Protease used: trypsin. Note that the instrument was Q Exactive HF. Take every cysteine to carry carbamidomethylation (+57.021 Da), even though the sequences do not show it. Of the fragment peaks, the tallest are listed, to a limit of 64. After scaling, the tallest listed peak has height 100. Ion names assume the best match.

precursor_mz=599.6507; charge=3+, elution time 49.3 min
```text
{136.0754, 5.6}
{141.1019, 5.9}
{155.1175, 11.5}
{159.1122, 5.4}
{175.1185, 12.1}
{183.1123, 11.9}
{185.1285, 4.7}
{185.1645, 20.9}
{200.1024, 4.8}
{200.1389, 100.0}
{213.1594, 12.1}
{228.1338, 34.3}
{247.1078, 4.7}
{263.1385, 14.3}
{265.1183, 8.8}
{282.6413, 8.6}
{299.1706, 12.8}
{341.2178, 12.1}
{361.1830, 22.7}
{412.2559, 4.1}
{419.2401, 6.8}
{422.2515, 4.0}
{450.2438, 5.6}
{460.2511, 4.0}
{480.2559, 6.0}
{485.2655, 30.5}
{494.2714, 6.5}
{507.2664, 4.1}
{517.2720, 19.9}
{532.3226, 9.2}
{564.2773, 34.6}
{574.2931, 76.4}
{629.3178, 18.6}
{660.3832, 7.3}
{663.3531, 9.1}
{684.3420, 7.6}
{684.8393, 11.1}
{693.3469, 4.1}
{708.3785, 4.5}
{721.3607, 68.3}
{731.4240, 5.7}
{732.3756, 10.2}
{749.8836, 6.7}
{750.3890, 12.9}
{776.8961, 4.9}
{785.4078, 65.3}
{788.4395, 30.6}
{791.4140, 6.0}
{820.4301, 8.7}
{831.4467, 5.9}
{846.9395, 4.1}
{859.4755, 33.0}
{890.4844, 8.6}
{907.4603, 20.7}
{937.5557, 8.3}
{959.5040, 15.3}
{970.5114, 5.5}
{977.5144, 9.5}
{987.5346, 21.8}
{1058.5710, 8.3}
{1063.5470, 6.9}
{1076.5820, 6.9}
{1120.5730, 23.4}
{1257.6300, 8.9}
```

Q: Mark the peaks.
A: 175.1185 y1, 185.1285 internal IA, 200.1389 a2, 228.1338 b2, 299.1706 b3, 361.1830 y3, 412.2559 b4, 450.2438 internal AIQH, 460.2511 y4, 480.2559 b10-H2O^2, 517.2720 y5, 574.2931 y6, 629.3178 y13^2, 684.3420 y14-H2O^2, 684.8393 y14-NH3^2, 693.3469 y14^2, 721.3607 y7, 749.8836 y15^2, 776.8961 y16-NH3^2, 785.4078 y16^2, 791.4140 b8, 820.4301 y8, 890.4844 b9, 907.4603 y9, 959.5040 b10-H2O, 977.5144 b10, 1058.5710 b11-H2O, 1063.5470 y11, 1076.5820 b11, 1120.5730 y12, 1257.6300 y13

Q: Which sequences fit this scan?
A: NIAIQHGGVSVFGGVGER [firm, 99%]